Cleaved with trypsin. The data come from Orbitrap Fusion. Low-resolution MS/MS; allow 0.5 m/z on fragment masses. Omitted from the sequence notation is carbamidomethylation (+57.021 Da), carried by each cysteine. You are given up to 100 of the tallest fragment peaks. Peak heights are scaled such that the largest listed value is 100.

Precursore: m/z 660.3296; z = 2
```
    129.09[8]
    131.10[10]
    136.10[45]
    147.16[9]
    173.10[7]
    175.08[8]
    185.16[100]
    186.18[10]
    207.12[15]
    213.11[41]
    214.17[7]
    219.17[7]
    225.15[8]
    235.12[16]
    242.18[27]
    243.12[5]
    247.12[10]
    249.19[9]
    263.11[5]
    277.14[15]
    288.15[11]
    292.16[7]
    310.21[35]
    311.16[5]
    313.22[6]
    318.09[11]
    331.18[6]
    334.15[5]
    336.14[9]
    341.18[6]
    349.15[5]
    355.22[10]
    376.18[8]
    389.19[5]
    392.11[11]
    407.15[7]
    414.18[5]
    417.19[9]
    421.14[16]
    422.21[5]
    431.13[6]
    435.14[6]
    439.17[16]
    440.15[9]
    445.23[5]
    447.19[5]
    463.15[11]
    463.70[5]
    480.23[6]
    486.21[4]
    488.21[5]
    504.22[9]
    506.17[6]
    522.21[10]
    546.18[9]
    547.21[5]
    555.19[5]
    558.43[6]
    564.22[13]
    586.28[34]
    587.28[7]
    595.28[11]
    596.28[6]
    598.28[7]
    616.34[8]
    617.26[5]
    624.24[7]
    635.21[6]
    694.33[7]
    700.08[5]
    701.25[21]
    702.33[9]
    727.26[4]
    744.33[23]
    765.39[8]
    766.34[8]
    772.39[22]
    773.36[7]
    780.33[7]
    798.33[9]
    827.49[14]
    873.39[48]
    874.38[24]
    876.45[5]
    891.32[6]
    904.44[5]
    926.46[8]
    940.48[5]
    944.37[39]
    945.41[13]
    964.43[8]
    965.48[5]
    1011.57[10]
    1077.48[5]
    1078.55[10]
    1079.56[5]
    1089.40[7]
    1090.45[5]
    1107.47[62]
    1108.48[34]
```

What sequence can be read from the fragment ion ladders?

The uncharged mass of the precursor at m/z 660.3296 (2+) is 1318.645 Da.

y series, C-terminal end first, starting from the mass of water plus a proton (19.018):
y1 147.16: +128.14 = K/Q
y2 310.21: +163.05 = Y
y3 439.17: +128.96 = E
y4 586.28: +147.11 = F
y5 701.25: +114.97 = D
y6 772.39: +71.14 = A
y7 873.39: +101.00 = T
y8 944.37: +70.98 = A
y9 1107.47: +163.10 = Y
Going from the last y ion to the whole peptide (MH+): 212.18 = tentatively D + P, or L/I + V, order unknown

Starting from a proton (1.007), the b series reads from the N-terminus:
b2 213.11: +212.10 = tentatively D + P, or L/I + V, order unknown
b3 376.18: +163.07 = Y
b4 447.19: +71.01 = A

That gives <gap 212.10>YATADFEY(K/Q); these steps do not settle the rest.

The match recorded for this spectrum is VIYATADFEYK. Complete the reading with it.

Gap 212.10 -> VI (212.152)
Peptide mass: 1318.645 Da (calculated).

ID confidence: high
Fragment assignments:
- 129.09: y1-18
- 136.10: Imm-Y
- 147.16: y1
- 185.16: a2
- 213.11: b2
- 292.16: y2-18
- 310.21: y2
- 376.18: b3
- 421.14: y3-18
- 439.17: y3
- 447.19: b4
- 586.28: y4
- 587.28: y4 13C
- 701.25: y5
- 702.33: y5 13C
- 772.39: y6
- 773.36: y6 13C
- 873.39: y7
- 874.38: y7 13C
- 926.46: y8-18
- 944.37: y8
- 945.41: y8 13C
- 1089.40: y9-18
- 1107.47: y9
- 1108.48: y9 13C